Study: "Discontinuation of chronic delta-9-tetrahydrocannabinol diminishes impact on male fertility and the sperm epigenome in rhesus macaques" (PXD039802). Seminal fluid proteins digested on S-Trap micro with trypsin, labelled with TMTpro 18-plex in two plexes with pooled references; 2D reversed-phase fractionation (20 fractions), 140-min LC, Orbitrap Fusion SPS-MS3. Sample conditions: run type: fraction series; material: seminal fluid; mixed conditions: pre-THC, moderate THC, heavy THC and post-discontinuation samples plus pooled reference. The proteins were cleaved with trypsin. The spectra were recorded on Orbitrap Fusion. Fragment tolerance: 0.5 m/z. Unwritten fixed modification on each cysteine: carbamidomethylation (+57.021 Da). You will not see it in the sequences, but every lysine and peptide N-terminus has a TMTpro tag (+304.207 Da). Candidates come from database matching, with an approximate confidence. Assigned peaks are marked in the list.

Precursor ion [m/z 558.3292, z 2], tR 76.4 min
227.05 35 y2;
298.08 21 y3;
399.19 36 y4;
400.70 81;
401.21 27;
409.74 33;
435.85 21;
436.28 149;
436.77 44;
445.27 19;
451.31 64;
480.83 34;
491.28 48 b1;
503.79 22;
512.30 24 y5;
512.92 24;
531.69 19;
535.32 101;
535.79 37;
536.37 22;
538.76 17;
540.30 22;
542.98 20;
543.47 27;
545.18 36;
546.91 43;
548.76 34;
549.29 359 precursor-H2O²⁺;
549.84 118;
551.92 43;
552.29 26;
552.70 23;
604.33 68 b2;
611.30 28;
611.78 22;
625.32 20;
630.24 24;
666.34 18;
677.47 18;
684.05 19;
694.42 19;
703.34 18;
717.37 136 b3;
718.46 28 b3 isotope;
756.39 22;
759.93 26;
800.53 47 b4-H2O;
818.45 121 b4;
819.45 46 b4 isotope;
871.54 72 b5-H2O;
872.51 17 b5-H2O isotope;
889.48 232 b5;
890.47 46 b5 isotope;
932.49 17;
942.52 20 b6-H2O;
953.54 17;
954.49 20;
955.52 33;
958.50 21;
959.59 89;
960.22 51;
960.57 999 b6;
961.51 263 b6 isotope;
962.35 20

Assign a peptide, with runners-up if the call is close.
1. WILTAAH (95%)